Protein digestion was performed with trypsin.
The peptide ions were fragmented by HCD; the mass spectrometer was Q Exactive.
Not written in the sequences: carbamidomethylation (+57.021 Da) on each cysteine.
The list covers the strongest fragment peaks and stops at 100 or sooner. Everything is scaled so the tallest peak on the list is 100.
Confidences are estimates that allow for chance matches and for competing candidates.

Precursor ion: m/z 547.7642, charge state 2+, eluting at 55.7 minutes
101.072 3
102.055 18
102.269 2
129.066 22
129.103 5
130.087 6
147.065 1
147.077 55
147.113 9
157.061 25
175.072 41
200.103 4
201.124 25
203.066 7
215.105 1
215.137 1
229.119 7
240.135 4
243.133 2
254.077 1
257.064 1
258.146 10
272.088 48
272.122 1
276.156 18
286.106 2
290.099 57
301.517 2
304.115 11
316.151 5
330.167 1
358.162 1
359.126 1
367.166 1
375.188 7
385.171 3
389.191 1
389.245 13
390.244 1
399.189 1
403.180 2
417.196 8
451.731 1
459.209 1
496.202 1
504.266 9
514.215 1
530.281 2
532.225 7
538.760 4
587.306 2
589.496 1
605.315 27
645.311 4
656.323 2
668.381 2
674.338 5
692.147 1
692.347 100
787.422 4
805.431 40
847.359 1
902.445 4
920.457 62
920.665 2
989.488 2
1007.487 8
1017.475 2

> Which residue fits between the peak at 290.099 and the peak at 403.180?
The observed gap, 113.081, agrees with the residue mass of leucine or isoleucine (L/I), 113.084.

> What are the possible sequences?
1) SSDLSTDIEK	firm

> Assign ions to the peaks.
ion	m/z
immonium E	102.055
y1-H2O	129.103
y1-NH3	130.087
a2	147.077
y1	147.113
b2-H2O	157.061
b2	175.072
int. LS	201.124
int. SD	203.066
int. IE-CO	215.137
int. DL	229.119
int. IE	243.133
y2-H2O	258.146
b3-H2O	272.088
y2	276.156
b3	290.099
int. STD	304.115
int. SDL	316.151
int. TDI	330.167
int. DIE	358.162
a4	375.188
b4-H2O	385.171
b4	403.180
int. DLST	417.196
y8-H2O++	451.731
int. TDIE	459.209
y4	504.266
prec-H2O++	538.760
y5-H2O	587.306
y5	605.315
y6-H2O	674.338
y6	692.347
y7-H2O	787.422
y7	805.431
y8-H2O	902.445
y8	920.457
y9-H2O	989.488
y9	1007.487

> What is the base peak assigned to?
mz=692.347; ion=y6; description=the last 6 residues (STDIEK), charge 1+

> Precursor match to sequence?
Calculated m/z 547.7642 implies an error of 0.0 ppm.

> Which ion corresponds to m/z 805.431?
m/z 805.431: y7, the last 7 residues (LSTDIEK), charge 1+.

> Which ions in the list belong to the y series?
y1, y2, y4, y5, y6, y7, y8 and y9.